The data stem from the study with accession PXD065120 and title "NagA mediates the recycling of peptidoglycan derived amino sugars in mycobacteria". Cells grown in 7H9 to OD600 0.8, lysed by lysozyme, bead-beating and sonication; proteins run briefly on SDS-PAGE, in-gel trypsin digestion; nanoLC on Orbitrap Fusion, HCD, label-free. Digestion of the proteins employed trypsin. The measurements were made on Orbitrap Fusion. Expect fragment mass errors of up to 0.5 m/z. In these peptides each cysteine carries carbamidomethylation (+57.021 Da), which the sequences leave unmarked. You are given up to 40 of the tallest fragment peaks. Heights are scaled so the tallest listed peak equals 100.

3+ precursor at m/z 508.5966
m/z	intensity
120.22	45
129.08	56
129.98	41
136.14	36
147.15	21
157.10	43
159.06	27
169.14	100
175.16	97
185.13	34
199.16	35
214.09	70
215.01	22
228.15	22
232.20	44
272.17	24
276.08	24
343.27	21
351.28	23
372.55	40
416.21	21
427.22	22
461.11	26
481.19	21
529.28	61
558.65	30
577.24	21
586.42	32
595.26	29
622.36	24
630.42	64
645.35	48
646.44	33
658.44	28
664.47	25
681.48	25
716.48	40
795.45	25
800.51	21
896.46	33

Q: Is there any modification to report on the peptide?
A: Nope.

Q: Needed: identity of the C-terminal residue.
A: Arginine, i.e. R.

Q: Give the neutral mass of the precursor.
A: Computed: 1522.768 Da. Method: (m/z − 1.00728) × 3.

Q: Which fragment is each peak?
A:
175.16	y1 +R
272.17	y2 +P
343.27	y3 +A
529.28	y4 +W
658.44	y5 +E
795.45	y6 +H
896.46	y7 +T
586.42	y9 2+ +FQ
664.47	y11 2+ +GV
157.10	y1-H2O
169.14	a2
120.22	immonium F
159.06	immonium W

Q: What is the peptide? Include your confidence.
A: PVGVFQTHEWAPR 0.98

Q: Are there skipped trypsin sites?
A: Missed sites: 0.

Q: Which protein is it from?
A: Urocanate hydratase (hutU, A0QRN3), residues 83 to 95.

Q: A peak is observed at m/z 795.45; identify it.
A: Ion: y6. m/z: 795.45. Corresponds to the last 6 residues (HEWAPR), charge 1+.

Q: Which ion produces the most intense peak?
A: The ion a2 gives the peak at m/z 169.14; it corresponds to the first 2 residues (PV), charge 1+, minus CO.